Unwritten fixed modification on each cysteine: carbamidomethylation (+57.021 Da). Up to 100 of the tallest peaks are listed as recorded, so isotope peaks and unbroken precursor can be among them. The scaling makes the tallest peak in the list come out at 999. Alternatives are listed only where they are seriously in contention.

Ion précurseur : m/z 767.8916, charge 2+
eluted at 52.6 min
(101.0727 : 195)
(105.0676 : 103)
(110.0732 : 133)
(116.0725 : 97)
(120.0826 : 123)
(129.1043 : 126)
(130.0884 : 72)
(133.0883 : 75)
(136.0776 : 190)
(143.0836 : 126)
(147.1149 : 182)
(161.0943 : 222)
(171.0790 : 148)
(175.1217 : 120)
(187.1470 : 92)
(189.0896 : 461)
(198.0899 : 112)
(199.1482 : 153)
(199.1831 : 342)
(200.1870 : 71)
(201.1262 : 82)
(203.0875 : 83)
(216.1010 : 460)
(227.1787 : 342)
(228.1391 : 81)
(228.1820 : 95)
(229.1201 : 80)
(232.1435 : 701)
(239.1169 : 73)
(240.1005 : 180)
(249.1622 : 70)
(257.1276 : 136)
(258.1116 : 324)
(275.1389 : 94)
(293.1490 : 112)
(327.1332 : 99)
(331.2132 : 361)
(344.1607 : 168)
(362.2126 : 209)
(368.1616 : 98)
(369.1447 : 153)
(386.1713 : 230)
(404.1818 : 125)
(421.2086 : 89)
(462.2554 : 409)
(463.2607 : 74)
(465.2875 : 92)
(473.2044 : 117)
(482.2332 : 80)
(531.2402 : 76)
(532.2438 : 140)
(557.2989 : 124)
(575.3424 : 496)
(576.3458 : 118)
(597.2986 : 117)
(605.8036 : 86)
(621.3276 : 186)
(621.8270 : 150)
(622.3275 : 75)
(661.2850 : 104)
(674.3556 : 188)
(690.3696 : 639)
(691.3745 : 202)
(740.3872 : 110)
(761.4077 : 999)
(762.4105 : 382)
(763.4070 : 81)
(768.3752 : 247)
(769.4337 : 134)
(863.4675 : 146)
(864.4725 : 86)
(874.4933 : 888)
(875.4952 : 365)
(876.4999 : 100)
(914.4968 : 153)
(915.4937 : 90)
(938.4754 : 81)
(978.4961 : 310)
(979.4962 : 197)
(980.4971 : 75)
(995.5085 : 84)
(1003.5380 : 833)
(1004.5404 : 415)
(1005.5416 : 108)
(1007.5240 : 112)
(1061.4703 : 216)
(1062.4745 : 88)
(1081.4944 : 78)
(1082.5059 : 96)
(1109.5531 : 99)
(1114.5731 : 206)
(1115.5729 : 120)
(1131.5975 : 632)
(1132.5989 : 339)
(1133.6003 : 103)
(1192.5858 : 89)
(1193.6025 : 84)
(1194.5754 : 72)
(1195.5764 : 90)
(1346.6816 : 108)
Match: STSQQELADLMVGR (0.99)
Modifications: none
Chemical formula: C62H107N19O24S
Error: +14.9 ppm
Intensity explained: 64%
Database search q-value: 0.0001
From protein: ABC transporter ATP-binding protein (RAK27_09340, A0AAW9K6I4)
Organism: Carnobacterium maltaromaticum
What each peak is: 175.1217 (y1), 232.1435 (y2), 331.2132 (y3), 462.2554 (y4), 575.3424 (y5), 690.3696 (y6), 761.4077 (y7), 874.4933 (y8), 1003.5380 (y9), 1131.5975 (y10), 1346.6816 (y12), 189.0896 (b2), 404.1818 (b4), 532.2438 (b5), 661.2850 (b6), 1114.5731 (y10-NH3), 557.2989 (y10-H2O++), 621.3276 (y11-H2O++), 171.0790 (b2-H2O), 258.1116 (b3-H2O), 386.1713 (b4-H2O), 161.0943 (a2), 198.0899 (SQ-H2O internal), 201.1262 (DL-CO internal), 216.1010 (SQ internal), 229.1201 (DL internal), 257.1276 (QQ internal), 344.1607 (SQQ internal), 473.2044 (SQQE internal), 101.0727 (Imm-Q), 463.2607 (y4 isotope), 576.3458 (y5 isotope), 621.8270 (y11-H2O++ isotope), 622.3275 (y11-H2O++ 2nd isotope), 691.3745 (y6 isotope), 762.4105 (y7 isotope), 763.4070 (y7 2nd isotope), 875.4952 (y8 isotope), 876.4999 (y8 2nd isotope), 1004.5404 (y9 isotope), 1005.5416 (y9 2nd isotope), 1115.5729 (y10-NH3 isotope), 1132.5989 (y10 isotope), 1133.6003 (y10 2nd isotope)

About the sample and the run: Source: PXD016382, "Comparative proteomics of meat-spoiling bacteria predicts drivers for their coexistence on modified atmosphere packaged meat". Protease: trypsin. Acquired on Q Exactive HF-X with HCD.